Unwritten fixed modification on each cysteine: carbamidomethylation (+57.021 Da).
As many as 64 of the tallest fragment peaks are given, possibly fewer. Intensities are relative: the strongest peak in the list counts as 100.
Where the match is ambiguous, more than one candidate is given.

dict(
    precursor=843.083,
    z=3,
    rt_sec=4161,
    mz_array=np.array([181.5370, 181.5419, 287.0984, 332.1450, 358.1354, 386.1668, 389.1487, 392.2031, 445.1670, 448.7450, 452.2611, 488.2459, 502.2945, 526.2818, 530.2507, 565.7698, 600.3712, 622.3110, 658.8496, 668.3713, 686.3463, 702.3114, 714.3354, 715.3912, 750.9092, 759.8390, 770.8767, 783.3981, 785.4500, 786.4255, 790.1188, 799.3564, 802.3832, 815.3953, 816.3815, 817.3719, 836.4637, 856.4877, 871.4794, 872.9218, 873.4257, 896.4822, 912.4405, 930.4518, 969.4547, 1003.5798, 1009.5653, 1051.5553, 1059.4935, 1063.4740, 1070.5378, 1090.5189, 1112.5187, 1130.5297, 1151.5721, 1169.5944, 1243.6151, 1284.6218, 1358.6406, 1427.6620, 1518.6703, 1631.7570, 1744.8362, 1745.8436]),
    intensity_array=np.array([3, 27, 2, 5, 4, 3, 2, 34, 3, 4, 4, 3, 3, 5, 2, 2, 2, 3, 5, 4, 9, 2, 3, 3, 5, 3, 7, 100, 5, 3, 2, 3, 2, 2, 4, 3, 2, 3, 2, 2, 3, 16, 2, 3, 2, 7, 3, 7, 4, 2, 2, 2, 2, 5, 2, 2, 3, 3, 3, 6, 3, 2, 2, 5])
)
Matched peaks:
ion	m/z
y3 +PTD	332.1450
y4 +R	488.2459
y6 +PT	686.3463
y7 +P	783.3981
y7(2+)	392.2031
y8 +L	896.4822
y8(2+)	448.7450
y9 +I	1009.5653
y10 +C	1169.5944
y11 +D	1284.6218
b3 +DGN	287.0984
b4 +A	358.1354
b5 +S	445.1670
b9	817.3719
b10 +L	930.4518
b11 +E	1059.4935
b12 +A	1130.5297
b13 +L	1243.6151
b14 +D	1358.6406
b15 +C	1518.6703
b16 +I	1631.7570
b17 +L	1744.8362
b9-H2O	799.3564
b10-H2O	912.4405
b12-H2O	1112.5187
int. LDC	389.1487
int. PPTR	452.2611
b17 13C	1745.8436
Possible sequences:
1. DGNASGTTLLEALDCILPPTRPTD: 99%
Matched intensity: 63% | Cleavages seen: 15 of 23 | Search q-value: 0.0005 | Observed mass: 2526.227 Da

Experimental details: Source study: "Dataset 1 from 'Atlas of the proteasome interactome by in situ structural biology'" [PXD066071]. The material is from Homo sapiens. Sample conditions: treatment: in situ SDA crosslinking with UV; fraction: SEC fraction 5. Protease used: trypsin. Instrument used: Orbitrap Eclipse.